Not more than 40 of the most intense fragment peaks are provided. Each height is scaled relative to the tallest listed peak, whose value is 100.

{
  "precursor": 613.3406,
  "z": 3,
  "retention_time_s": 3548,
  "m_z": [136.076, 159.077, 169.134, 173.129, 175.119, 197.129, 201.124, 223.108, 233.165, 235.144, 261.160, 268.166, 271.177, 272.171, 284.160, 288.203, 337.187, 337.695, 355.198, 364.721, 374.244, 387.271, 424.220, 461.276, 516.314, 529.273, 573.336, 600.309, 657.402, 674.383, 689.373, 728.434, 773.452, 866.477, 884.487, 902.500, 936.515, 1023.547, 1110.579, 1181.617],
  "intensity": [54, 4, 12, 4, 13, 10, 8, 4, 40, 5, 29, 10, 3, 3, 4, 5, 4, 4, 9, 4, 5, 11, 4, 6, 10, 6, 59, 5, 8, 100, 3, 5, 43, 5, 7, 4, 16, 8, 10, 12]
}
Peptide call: FLLSPVASSYVTGEVLR (confidence 0.99)
Matched intensity: 93%; Bonds covered: 14 of 16; Protein: Acetoacetyl-CoA reductase (phaB, P73826); Protein positions: 217-233; Measured neutral mass: 1837.000 Da; Peptide ends: one end was not made by the enzyme; Residues whose order the peaks leave open: F1-L2, P5-V6
Fragment assignments:
y1+ +R 175.119
y2+ +L 288.203
y3+ +V 387.271
y4+ +E 516.314
y5+ +G 573.336
y6+ +T 674.383
y6++ 337.695
y7+ +V 773.452
y8+ +Y 936.515
y9+ +S 1023.547
y10+ +S 1110.579
y11+ +A 1181.617
y13++ +PV 689.373
b2+ +FL 261.160
b3+ +L 374.244
b4+ +S 461.276
b6+ +PV 657.402
b7+ +A 728.434
b9+ +SS 902.500
y2-NH3+ 271.177
b9-H2O+ 884.487
a2+ 233.165
internal AS 159.077
internal PV-CO 169.134
internal LS-CO 173.129
internal PV 197.129
internal LS 201.124
internal PVA 268.166
internal SPV 284.160
internal SPVA 355.198
Imm-Y 136.076

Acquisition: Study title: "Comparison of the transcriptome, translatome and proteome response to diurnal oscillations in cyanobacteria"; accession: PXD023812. Material from Synechocystis sp. PCC 6803 substr. GT-I was analysed. The digesting enzyme was trypsin. Run on Q Exactive HF, fragmented with HCD.